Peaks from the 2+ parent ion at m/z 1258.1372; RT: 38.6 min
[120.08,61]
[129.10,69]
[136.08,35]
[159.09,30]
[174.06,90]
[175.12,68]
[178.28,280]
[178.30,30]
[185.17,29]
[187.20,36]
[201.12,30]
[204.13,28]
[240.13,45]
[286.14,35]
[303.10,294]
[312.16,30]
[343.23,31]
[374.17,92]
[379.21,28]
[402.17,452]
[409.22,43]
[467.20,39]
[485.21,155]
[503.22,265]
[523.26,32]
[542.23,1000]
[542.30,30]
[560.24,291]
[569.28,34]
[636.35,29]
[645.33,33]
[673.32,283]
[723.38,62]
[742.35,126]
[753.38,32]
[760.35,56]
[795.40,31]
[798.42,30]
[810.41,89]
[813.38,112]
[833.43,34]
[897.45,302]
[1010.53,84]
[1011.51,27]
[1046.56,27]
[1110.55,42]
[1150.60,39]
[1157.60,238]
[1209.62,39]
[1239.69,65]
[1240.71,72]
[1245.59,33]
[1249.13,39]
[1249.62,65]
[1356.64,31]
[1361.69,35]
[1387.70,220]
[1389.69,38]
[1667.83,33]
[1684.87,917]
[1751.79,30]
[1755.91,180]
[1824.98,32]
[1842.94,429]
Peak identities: 120.08 = imm. F; 174.06 = b1; 175.12 = y1; 201.12 = int VT; 303.10 = b2; 374.17 = a3; 402.17 = b3; 409.22 = y3; 485.21 = b4-H2O; 503.22 = b4; 523.26 = y4; 542.23 = b5-H2O; 560.24 = b5; 636.35 = y5; 645.33 = a6; 673.32 = b6; 723.38 = y6; 742.35 = b7-H2O; 760.35 = b7; 810.41 = y7; 813.38 = b8-H2O; 897.45 = y8; 1010.53 = y9; 1110.55 = b11-H2O; 1157.60 = y10; 1249.13 = p-H2O++; 1249.62 = p-NH3++; 1387.70 = y12; 1667.83 = y15-NH3; 1684.87 = y15; 1755.91 = y16; 1842.94 = y17
Candidate: (ac)-MEVTGISAPTVMVFISSSLNSFR [99%]
Share of listed intensity explained: 82%; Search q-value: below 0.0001; From protein: Tubulin-folding cofactor B (Tbcb, Q9D1E6); Location: 1-23; Organism: Mus musculus

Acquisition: The sample under study is from Mus musculus. Recorded for this sample: material: chromatoid body from testis; genotype: control (Smg6 floxed, Ngn3-Cre negative); extract: DDX4 immunoprecipitation (chromatoid body isolation). Enzyme used for proteolysis: trypsin. The fragmentation method was HCD, and the measurements were made on LTQ Orbitrap Elite.